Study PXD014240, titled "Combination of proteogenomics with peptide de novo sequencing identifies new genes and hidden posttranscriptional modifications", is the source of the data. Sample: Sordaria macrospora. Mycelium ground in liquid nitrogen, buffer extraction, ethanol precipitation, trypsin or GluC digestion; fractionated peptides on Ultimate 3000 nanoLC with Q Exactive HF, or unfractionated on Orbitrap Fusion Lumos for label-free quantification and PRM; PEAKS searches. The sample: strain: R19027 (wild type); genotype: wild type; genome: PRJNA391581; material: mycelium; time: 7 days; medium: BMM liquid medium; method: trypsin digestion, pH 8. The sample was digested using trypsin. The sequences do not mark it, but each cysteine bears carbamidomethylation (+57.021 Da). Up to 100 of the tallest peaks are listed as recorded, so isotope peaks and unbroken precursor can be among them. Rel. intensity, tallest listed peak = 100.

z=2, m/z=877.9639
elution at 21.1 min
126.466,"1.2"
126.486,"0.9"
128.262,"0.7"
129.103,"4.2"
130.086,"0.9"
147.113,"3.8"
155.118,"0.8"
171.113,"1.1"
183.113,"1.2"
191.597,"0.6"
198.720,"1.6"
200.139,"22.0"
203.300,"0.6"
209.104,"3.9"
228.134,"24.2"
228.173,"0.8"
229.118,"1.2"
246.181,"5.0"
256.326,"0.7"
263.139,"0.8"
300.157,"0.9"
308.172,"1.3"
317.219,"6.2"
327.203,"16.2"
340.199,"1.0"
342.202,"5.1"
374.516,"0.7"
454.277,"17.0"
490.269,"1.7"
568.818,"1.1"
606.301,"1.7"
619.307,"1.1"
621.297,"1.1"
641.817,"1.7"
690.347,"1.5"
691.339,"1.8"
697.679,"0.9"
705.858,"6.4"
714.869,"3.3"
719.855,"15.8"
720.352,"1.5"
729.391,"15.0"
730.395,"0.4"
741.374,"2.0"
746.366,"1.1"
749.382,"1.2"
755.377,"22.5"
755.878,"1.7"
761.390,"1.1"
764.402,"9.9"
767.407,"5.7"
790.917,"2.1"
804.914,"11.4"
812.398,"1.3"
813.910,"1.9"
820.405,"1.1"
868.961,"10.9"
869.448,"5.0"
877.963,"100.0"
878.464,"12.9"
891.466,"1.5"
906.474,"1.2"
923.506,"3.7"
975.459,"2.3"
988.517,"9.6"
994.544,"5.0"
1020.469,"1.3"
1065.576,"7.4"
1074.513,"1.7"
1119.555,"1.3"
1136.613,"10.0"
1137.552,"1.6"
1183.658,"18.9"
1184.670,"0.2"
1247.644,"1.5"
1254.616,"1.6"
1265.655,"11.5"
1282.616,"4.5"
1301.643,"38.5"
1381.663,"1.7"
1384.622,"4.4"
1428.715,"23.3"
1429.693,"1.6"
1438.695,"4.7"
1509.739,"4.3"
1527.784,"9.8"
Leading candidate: NIVYEAAARPTDHAVK - 99%
Modified residues: none | Precursor mass error: +1.2 ppm | Share of listed intensity explained: 84% | Bond coverage: 12 of 15 | Measured neutral mass: 1753.913 Da | Order not fixed by the main ion series: N1-I2, P10-D12
Ion assignments:
mz,ion
129.103,y1-H2O+
130.086,y1-NH3+
147.113,y1+
171.113,internal-AV
200.139,a2+
209.104,internal-HA
228.134,b2+
228.173,y2-H2O+
246.181,y2+
263.139,internal-VY
308.172,internal-HAV
317.219,y3+
327.203,b3+
454.277,y4+
490.269,b4+
568.818,y11++
619.307,b5+
621.297,internal-PTDHAV
690.347,b6+
705.858,y13-H2O++
714.869,y13++
719.855,b13++
720.352,b13++ M+1
746.366,b14-H2O++
749.382,y7-H2O+
755.377,b14++
755.878,b14++ M+1
761.390,b7+
764.402,y14++
767.407,y7+
804.914,b15++
868.961,parent-H2O++
869.448,parent-NH3++
877.963,parent++
878.464,parent++ M+1
906.474,y8-NH3+
923.506,y8+
988.517,b9+
994.544,y9+
1065.576,y10+
1136.613,y11+
1247.644,y12-H2O+
1265.655,y12+
1301.643,b12+
1428.715,y13+
1438.695,b13+
1509.739,b14+
1527.784,y14+